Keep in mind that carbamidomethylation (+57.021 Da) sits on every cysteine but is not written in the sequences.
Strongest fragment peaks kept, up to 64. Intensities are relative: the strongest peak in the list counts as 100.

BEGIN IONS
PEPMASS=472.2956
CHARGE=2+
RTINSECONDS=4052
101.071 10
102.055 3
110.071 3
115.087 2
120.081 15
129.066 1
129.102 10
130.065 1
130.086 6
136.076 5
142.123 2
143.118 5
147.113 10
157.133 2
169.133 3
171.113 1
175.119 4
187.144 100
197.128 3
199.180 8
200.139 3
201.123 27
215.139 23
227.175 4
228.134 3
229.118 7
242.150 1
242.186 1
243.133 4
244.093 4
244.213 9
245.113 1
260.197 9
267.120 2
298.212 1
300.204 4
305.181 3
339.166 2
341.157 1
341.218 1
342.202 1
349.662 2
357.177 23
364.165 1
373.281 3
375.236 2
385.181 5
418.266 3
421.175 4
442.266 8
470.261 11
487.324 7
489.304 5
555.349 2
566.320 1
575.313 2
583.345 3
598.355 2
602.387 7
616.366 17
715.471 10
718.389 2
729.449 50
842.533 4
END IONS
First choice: TLIENILK
Match confidence: firm, 99%
Monoisotopic mass: 942.5750 Da | Precursor error: +1.8 ppm | Source protein: LIM zinc finger domain containing protein (EHI_111790, C4M577) | Location: 112-119 | Order taken from the database: none
Annotated peaks:
ion	m/z
immonium E	102.055
y1-H2O	129.102
y1-NH3	130.086
y1	147.113
a2	187.144
b2-H2O	197.128
int LI-CO	199.180
int NI-CO	200.139
b2	215.139
int LI	227.175
int NI	228.134
y2-H2O	242.186
int IE	243.133
int EN	244.093
y2	260.197
int IEN-H2O	339.166
int NIL	341.218
int IEN	357.177
y3	373.281
int LIEN	470.261
y4	487.324
y5-H2O	598.355
y5	616.366
y6	729.449
y7	842.533

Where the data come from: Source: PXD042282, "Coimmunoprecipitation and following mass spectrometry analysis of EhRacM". The analysed material came from Entamoeba histolytica HM-1:IMSS. Recorded for this sample: strain: HM-1:IMSS; material: trophozoites; genotype: empty vector (pEhEx-HA mock); treatment: DSP crosslinking; medium: BIS medium; extract: anti-HA co-immunoprecipitation eluate. Protein digestion was performed with trypsin. Acquisition instrument: Orbitrap Fusion Lumos.